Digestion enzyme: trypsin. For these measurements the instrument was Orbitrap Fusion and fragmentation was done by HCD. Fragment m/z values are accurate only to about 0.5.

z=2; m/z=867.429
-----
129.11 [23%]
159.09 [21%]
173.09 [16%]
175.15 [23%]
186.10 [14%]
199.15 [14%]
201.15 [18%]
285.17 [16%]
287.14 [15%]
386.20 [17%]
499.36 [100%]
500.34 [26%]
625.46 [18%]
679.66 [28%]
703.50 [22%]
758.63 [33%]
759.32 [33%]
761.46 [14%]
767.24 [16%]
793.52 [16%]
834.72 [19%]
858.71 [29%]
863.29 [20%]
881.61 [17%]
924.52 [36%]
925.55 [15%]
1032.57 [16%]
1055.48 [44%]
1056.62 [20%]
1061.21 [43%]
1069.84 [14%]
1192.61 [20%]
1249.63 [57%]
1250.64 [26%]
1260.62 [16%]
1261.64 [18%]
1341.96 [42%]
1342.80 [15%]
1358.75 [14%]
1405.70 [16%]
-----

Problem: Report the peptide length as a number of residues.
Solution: 16 residues long.

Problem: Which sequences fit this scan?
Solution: SIQGVGHMMSTMVLSR
Reliability: 0.99

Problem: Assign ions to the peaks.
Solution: {"y11": 1249.63, "y9": 1055.48, "y8": 924.52, "y14-H2O++": 758.63, "p-H2O++": 858.71, "y11 13C": 1250.64, "y1": 175.15, "y13++": 703.50, "y9 13C": 1056.62, "y10": 1192.61, "y11++": 625.46, "b2": 201.15, "b4": 386.20, "y7": 793.52, "b12": 1260.62, "a2": 173.09, "y13": 1405.70, "y8 13C": 925.55}

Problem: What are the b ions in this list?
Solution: b2, b4 and b12.

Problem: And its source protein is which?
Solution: Inositol 1,4,5-trisphosphate-gated calcium channel ITPR3 (Itpr3, P70227), residues 916 to 931.